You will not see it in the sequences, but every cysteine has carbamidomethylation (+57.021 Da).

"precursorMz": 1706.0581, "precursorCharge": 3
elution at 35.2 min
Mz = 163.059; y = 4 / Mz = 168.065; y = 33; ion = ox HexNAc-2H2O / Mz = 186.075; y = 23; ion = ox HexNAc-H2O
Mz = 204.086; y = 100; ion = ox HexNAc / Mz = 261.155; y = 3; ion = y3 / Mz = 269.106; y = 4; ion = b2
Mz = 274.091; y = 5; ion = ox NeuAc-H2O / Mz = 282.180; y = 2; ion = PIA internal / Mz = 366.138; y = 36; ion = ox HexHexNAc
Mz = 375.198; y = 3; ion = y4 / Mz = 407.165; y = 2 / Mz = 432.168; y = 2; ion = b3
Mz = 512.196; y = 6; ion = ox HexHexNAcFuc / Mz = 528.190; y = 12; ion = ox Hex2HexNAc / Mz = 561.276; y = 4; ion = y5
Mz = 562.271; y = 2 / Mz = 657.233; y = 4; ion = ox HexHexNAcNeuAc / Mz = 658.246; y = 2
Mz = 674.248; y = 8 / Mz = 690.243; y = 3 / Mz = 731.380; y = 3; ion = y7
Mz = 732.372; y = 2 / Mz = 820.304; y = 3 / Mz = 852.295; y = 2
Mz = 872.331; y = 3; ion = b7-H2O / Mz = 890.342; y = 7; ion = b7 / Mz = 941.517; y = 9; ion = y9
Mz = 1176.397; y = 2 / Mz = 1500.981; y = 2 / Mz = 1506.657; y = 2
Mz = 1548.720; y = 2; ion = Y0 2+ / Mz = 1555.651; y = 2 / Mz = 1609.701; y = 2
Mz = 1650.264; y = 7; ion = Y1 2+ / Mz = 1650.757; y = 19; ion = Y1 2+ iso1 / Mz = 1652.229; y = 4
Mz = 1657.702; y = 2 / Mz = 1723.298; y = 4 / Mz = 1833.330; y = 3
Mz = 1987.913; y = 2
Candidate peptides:
1. MHYDQSQPPYYN[Glycan:HexNAc3Hex6Fuc1NeuAc1]VTAM[Oxidation]NVPIAVWNGGK at M+1 - 0.90
Molecular formula: C216H328N40O98S2 | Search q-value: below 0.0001

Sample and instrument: The digest was prepared with trypsin. Precursor fragmentation: HCD.